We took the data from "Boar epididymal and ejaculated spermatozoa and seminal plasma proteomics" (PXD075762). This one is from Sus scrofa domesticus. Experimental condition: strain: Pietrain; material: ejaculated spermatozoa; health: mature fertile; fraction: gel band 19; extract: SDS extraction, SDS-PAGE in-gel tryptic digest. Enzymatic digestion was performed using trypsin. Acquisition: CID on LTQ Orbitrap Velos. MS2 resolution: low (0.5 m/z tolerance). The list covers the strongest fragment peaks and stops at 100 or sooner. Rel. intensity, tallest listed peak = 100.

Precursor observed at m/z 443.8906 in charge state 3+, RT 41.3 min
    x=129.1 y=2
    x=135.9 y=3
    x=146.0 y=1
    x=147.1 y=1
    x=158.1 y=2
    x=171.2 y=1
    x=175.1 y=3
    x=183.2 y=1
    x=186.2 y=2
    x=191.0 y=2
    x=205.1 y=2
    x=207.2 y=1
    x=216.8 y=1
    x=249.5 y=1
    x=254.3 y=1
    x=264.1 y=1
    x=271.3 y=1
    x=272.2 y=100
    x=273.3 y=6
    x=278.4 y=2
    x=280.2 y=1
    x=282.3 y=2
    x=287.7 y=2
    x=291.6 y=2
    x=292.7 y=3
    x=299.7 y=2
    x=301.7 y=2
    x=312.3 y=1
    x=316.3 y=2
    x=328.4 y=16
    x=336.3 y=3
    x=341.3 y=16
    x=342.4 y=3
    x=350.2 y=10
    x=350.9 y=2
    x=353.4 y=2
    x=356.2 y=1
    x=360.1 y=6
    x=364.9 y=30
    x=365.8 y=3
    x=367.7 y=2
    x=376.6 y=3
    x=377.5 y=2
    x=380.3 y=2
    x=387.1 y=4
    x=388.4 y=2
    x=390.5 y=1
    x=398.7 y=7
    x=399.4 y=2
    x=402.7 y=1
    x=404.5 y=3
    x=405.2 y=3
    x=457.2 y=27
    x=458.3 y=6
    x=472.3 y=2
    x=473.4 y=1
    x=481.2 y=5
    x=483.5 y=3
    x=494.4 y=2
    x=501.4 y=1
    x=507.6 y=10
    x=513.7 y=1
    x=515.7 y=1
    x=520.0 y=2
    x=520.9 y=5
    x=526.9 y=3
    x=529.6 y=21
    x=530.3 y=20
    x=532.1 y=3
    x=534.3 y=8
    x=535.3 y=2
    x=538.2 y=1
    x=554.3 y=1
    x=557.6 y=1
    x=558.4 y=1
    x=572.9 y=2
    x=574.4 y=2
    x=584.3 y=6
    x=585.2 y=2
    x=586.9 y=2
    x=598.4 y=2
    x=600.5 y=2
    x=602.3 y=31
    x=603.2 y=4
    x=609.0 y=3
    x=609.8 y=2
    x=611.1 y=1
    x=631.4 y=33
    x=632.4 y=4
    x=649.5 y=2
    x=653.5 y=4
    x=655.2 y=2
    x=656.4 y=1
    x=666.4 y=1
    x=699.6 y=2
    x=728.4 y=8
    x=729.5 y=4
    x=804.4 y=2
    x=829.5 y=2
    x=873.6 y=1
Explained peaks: 175.1 y1; 186.2 b2; 272.2 y2; 301.7 b5²⁺; 316.3 y5²⁺; 341.3 b6-H2O²⁺; 350.2 b6²⁺; 364.9 y6²⁺; 398.7 b7²⁺; 529.6 b9²⁺; 534.3 y4; 535.3 y4 isotope; 572.9 y9²⁺; 584.3 b5-H2O; 585.2 b5-H2O isotope; 602.3 b5; 603.2 b5 isotope; 631.4 y5; 632.4 y5 isotope; 728.4 y6; 729.5 y6 isotope; 829.5 y7
Best match: GKW[Dioxidation]PTPPFDPR
Reliability: 90%
Other contenders: none in contention
Mods: dioxidation on W3
Chemical formula: C62H88N16O17
Monoisotopic mass: 1328.6513 Da
Error: -1.0 ppm
Bond coverage: 7 of 10
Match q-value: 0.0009
Source protein: Cytochrome c oxidase subunit (COX6B2, A0A8D0ZCX2)
Protein positions: 12-22
Stretches of unproven order: G1-K2, W3-P4, F8-D9